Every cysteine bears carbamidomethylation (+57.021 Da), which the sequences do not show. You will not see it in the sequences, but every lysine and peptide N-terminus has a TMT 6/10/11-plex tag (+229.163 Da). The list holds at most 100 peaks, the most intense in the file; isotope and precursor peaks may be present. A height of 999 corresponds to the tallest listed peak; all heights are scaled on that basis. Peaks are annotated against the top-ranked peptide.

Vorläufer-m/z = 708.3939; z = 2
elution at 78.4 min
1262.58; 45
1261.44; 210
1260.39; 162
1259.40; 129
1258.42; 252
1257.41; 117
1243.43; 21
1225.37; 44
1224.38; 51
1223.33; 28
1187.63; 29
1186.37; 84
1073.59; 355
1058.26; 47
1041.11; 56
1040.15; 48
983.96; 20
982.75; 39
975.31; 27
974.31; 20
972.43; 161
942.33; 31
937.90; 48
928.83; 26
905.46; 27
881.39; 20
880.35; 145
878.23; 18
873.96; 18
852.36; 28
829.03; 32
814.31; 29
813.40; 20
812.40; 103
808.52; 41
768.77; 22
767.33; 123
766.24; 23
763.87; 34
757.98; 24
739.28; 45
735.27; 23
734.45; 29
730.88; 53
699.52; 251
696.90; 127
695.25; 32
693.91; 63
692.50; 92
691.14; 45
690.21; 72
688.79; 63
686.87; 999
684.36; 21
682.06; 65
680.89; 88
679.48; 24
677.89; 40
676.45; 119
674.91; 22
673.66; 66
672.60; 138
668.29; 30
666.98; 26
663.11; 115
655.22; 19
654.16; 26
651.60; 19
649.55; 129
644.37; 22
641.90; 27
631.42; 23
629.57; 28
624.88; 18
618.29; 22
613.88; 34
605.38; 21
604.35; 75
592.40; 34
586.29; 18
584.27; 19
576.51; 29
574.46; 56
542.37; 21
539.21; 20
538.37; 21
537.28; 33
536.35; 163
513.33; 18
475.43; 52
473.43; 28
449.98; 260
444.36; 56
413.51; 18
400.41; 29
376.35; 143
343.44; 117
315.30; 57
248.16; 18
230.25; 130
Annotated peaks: a1 = 315.30; b1 = 343.44; y1 = 376.35; b2 = 444.36; y2 = 536.35; a3 = 576.51; b3 = 604.35; b3 isotope = 605.38; y3-H2O = 631.42; y3 = 649.55; prec-H2O 2+ = 699.52; b4 = 767.33; y4 = 812.40; y4 isotope = 813.40; b5 = 880.35; b5 isotope = 881.39; y5 = 972.43; y6 = 1073.59
Assignment: LTCYLCK - more likely than not; or LTCYICK - less likely; or ITCYICK - less likely
I/L variants: identical fragment masses.
Observed mass: 1414.773 Da

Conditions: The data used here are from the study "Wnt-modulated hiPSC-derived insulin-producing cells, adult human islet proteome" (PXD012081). Sample species: Homo sapiens. Conditions of this sample: run type: fraction series; material: hiPSC-derived pancreatic endocrine cells and adult pancreatic islets (mixed in TMT pool); extract: basic pH reversed-phase peptide fraction. The peptides come from proteins digested with trypsin. Instrument: Orbitrap Fusion; fragmentation: CID. Fragment masses are of low resolution, good to about 0.5 m/z.